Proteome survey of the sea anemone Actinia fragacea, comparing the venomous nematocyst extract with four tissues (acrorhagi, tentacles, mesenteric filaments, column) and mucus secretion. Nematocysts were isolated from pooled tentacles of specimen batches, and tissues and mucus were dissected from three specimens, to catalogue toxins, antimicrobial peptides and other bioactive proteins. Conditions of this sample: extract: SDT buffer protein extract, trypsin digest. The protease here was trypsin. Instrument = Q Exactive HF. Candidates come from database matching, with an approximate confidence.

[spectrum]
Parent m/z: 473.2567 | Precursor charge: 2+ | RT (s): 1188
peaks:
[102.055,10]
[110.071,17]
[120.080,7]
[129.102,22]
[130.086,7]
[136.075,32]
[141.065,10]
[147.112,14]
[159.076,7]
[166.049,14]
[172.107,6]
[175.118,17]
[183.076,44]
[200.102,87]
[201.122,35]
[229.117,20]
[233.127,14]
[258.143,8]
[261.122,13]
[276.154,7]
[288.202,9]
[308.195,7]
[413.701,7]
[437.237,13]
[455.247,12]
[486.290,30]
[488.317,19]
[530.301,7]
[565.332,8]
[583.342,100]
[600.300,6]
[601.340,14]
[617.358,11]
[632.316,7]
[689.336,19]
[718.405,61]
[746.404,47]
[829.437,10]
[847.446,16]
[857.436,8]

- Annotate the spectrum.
  immonium E	102.055
y1-H2O+	129.102
y1-NH3+	130.086
immonium Y	136.075
y1+	147.112
a2+	172.107
b2-NH3+	183.076
b2+	200.102
int(YP-CO)	233.127
y2-H2O+	258.143
int(YP)	261.122
y2+	276.154
int(PPI)	308.195
int(PPIE)	437.237
y4+	486.290
y5-H2O+	565.332
y5+	583.342
y6+	746.404
y7-NH3+	857.436

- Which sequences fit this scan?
  AQYPPIEK (almost certain, 99%)